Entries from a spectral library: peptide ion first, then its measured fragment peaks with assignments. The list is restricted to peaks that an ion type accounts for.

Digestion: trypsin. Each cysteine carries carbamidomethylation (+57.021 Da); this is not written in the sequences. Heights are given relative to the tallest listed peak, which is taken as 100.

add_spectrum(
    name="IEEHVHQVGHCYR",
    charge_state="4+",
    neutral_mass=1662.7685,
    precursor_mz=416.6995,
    mass_to_charge=np.array([215.139, 318.140, 346.650, 431.540, 498.210, 528.744, 635.272, 692.294, 791.361, 919.421]),
    intensity=np.array([39, 27, 25, 22, 56, 45, 28, 100, 38, 38]),
    label=["a2", "y4++", "y5++", "y10+++", "y3", "y8++", "y4", "y5", "y6", "y7"]
)
Probability correct: 0.99

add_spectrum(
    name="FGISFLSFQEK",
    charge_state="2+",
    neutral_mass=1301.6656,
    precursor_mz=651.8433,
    mass_to_charge=np.array([84.044, 86.094, 130.083, 187.089, 205.095, 258.142, 386.203, 387.191, 551.281, 638.308, 751.399, 985.482]),
    intensity=np.array([18, 100, 24, 16, 18, 27, 33, 33, 24, 25, 15, 18]),
    label=["Imm-E-H2O", "Imm-L/I", "y1-NH3", "b2-H2O", "b2", "y2-H2O", "y3-H2O", "y3-NH3", "y4", "y5", "y6", "y8"]
)
Probability correct: 0.99